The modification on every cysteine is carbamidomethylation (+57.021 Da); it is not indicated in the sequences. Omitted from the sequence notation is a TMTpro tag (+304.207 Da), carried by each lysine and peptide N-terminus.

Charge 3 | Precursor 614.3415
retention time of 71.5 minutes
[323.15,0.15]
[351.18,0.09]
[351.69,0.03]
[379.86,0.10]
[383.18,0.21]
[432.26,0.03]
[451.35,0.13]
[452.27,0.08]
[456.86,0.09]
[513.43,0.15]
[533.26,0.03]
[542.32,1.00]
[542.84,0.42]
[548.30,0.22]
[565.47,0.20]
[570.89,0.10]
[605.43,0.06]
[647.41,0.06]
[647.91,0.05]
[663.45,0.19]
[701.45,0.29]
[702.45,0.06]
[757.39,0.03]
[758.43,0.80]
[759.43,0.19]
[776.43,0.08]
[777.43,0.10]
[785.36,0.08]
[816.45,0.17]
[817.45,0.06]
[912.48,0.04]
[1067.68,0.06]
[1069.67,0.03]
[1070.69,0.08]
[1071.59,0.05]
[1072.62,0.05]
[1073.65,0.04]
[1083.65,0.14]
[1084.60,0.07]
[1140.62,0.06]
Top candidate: DGAPLPGLDPTASAVR [0.90]
Molecular formula: C74[13C]7H134N20[15N]2O26
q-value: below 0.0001
Protein: Phosphodiester glycosidase domain-containing protein (KY5_0768, A0A291Q2S0)
Position in protein: 319-334
Neutral mass: 1840.003 Da
Order taken from the database: D1-A3, P4-L5, P6-G7, P10-A12, S13-R16
Interpreted peaks:
351.18	y7²⁺
379.86	b5²⁺
432.26	y4
513.43	b8²⁺
542.32	y11²⁺
548.30	b3
570.89	b9²⁺
647.41	y13²⁺
701.45	y7
758.43	b5
759.43	b5 isotope
816.45	y8
817.45	y8 isotope
912.48	b7
1083.65	y11
1084.60	y11 isotope
1140.62	b9

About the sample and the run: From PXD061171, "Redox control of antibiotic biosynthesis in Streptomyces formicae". The sample material stems from Streptomyces formicae. Sample conditions: material: whole-cell biomass; medium: SFM agar; time: 5 days growth. Proteins were cut into peptides with trypsin. The spectra come from Orbitrap Eclipse, and fragmentation was by CID. Fragment tolerance: 0.5 m/z.